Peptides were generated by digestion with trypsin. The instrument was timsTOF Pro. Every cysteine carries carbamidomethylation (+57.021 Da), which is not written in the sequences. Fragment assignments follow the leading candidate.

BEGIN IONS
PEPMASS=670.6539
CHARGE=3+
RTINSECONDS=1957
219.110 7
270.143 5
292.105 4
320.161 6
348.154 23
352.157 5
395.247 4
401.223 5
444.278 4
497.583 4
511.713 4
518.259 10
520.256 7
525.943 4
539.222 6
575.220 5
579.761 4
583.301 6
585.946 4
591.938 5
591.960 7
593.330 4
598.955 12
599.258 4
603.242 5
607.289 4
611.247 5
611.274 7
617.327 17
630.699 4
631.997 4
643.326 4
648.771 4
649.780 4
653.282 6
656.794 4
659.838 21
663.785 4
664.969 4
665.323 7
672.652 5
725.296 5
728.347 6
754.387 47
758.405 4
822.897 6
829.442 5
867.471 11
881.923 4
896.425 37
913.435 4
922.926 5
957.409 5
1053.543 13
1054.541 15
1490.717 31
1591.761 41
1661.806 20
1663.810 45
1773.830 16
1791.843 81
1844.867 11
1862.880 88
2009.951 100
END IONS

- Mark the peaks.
  y4+ (518.259) | y5+ +V (617.327) | y6+ +H (754.387) | y7+ +I (867.471) | y8+ +W (1053.543) | y10++ +HQ (659.838) | y12+ +GD (1490.717) | y13+ +T (1591.761) | y15+ +EA (1791.843) | y15++ (896.425) | y16+ +A (1862.880) | b2+ +FA (219.110) | b3+ +E (348.154) | b9+ (957.409) | y14-H2O++ (822.897) | y15-H2O+ (1773.830) | y16-H2O+ (1844.867) | a3+ (320.161) | precursor+ (2009.951) | y8+ isotope (1054.541)

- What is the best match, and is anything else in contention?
  FAEATGDHQWIHVDVER
Conf.: 0.99
Next best: -

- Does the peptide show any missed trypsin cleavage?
  No site was missed.

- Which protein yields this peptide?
  Nodulation protein N (CCNA_00991, A0A0H3C8C7), residues 33 to 49.

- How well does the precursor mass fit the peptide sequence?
  Calc. m/z 670.6537, error +0.4 ppm.

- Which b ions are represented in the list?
  b2, b3 and b9.